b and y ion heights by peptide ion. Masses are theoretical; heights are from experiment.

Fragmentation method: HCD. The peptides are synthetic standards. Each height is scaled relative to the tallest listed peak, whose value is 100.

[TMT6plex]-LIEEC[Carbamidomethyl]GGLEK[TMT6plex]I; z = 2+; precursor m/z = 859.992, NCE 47
(343.2543,100.0) "b1"
(456.3383,30.0) "b2"
(489.3598,13.0) "y2"
(585.3809,25.0) "b3"
(618.4024,7.0) "y3"
(714.4235,13.0) "b4"
(788.5079,2.0) "y5"
(845.5294,3.0) "y6"
(874.4542,4.0) "b5"
(931.4756,4.0) "b6"
(988.4971,7.0) "b7"
(1101.5812,2.0) "b8"
(1263.6453,1.0) "y9"

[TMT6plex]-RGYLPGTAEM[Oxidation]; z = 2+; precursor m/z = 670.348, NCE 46
(166.0532,100.0) "y1"
(295.0958,2.9) "y2"
(366.1329,2.9) "y3"
(386.2713,36.8) "b1"
(408.7501,22.1) "b5++"
(437.2608,55.9) "b6++"
(443.2928,19.1) "b2"
(487.7847,25.0) "b7++"
(523.3032,8.8) "b8++"
(606.3561,63.2) "b3"
(719.4402,64.7) "b4"
(816.4929,7.4) "b5"
(873.5144,29.4) "b6"
(974.5621,13.2) "b7"

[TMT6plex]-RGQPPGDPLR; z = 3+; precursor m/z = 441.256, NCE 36
(175.1190,34.0) "y1"
(193.6393,2.0) "b1++"
(222.1500,3.0) "b2++"
(286.1793,9.0) "b3++"
(288.2030,1.0) "y2"
(327.6821,4.0) "y6++"
(334.7057,12.0) "b4++"
(376.2085,5.0) "y7++"
(383.2321,3.0) "b5++"
(385.2558,77.0) "y3"
(411.7428,7.0) "b6++"
(443.2928,9.0) "b2"
(468.7485,4.0) "y9++"
(469.2563,100.0) "b7++"
(500.2827,1.0) "y4"
(517.7827,7.0) "b8++"
(557.3042,5.0) "y5"
(571.3514,8.0) "b3"
(574.3247,2.0) "b9++"
(654.3569,16.0) "y6"
(751.4097,5.0) "y7"
(822.4783,1.0) "b6"
(937.5053,5.0) "b7"

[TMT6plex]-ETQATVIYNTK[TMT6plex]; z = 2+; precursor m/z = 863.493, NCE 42
(359.2128,100.0) "b1"
(376.2757,56.0) "y1"
(460.2605,54.0) "b2"
(477.3234,36.0) "y2"
(588.3190,70.0) "b3"
(591.3663,35.0) "y3"
(659.3562,62.0) "b4"
(754.4297,38.0) "y4"
(760.4039,78.0) "b5"
(859.4723,44.0) "b6"
(867.5137,16.0) "y5"
(966.5822,6.0) "y6"
(972.5563,19.0) "b7"
(1067.6299,4.0) "y7"
(1135.6196,4.0) "b8"
(1138.6670,3.0) "y8"
(1249.6626,2.0) "b9"
(1367.7732,1.0) "y10"

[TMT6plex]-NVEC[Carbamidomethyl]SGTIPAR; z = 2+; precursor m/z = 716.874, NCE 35
(175.1190,93.0) "y1"
(246.1561,6.0) "y2"
(343.2088,56.0) "y3"
(344.2131,100.0) "b1"
(443.2816,32.0) "b2"
(456.2929,11.0) "y4"
(557.3406,3.0) "y5"
(572.3242,37.0) "b3"
(614.3621,12.0) "y6"
(701.3940,13.0) "y7"
(732.3548,16.0) "b4"
(819.3868,9.0) "b5"
(861.4247,28.0) "y8"
(876.4083,17.0) "b6"
(977.4559,42.0) "b7"
(990.4673,22.0) "y9"
(1089.5358,15.0) "y10"
(1090.5400,24.0) "b8"
(1258.6299,9.0) "b10"

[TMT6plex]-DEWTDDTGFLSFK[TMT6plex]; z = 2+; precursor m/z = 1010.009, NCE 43
(345.1971,100.0) "b1"
(376.2757,70.0) "y1"
(474.2397,94.0) "b2"
(523.3442,31.0) "y2"
(610.3762,35.0) "y3"
(660.3190,29.0) "b3"
(723.4603,15.0) "y4"
(761.3668,11.0) "b4"
(870.5287,5.0) "y5"
(876.3937,29.0) "b5"
(927.5501,7.0) "y6"
(991.4206,34.0) "b6"
(1028.5978,8.0) "y7"
(1092.4683,5.0) "b7"
(1143.6248,3.0) "y8"
(1149.4897,16.0) "b8"
(1258.6517,2.0) "y9"
(1296.5582,6.0) "b9"
(1359.6993,2.0) "y10"

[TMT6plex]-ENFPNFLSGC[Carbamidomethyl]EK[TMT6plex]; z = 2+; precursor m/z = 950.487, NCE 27
(359.2128,30.0) "b1"
(376.2757,35.0) "y1"
(473.2557,34.0) "b2"
(505.3183,10.0) "y2"
(620.3242,100.0) "b3"
(640.8290,10.0) "y9++"
(665.3490,7.0) "y3"
(722.3704,26.0) "y4"
(809.4025,46.0) "y5"
(831.4199,16.0) "b5"
(922.4865,23.0) "y6"
(978.4882,19.0) "b6"
(1069.5549,10.0) "y7"
(1091.5723,24.0) "b7"
(1178.6044,10.0) "b8"
(1235.6259,4.0) "b9"
(1280.6506,85.0) "y9"
(1395.6565,5.0) "b10"
(1524.6991,13.0) "b11"
(1541.7620,11.0) "y11"

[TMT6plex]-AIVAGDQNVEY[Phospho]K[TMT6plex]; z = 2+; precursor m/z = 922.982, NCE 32
(301.2073,70.0) "b1"
(376.2757,34.0) "y1"
(414.2914,100.0) "b2"
(513.3598,93.0) "b3"
(584.3969,59.0) "b4"
(619.3054,36.0) "y2"
(641.4184,14.0) "b5"
(666.8054,1.0) "y9++"
(716.3395,1.0) "y10++"
(748.3480,17.0) "y3"
(756.4453,74.0) "b6"
(772.8816,2.0) "y11++"
(847.4164,15.0) "y4"
(884.5039,14.0) "b7"
(961.4594,16.0) "y5"
(998.5468,19.0) "b8"
(1089.5179,9.0) "y6"
(1097.6152,16.0) "b9"
(1204.5448,8.0) "y7"
(1226.6578,13.0) "b10"
(1261.5663,34.0) "y8"
(1332.6034,32.0) "y9"
(1431.6719,20.0) "y10"
(1469.6875,5.0) "b11"
(1544.7559,9.0) "y11"

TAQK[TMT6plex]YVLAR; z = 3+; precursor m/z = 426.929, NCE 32
(173.0921,24.0) "b2"
(175.1190,77.0) "y1"
(246.1561,9.0) "y2"
(329.7079,8.0) "b4++"
(359.2401,48.0) "y3"
(458.3085,49.0) "y4"
(489.8185,65.0) "y6++"
(553.8478,100.0) "y7++"
(589.3664,21.0) "y8++"
(621.3719,75.0) "y5"
(658.4086,7.0) "b4"

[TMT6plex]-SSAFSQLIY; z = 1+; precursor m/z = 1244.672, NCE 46
(317.2022,56.0) "b1"
(404.2343,100.0) "b2"
(475.2714,80.0) "b3"
(622.3398,42.0) "b4"
(709.3718,18.0) "b5"
(837.4304,4.0) "b6"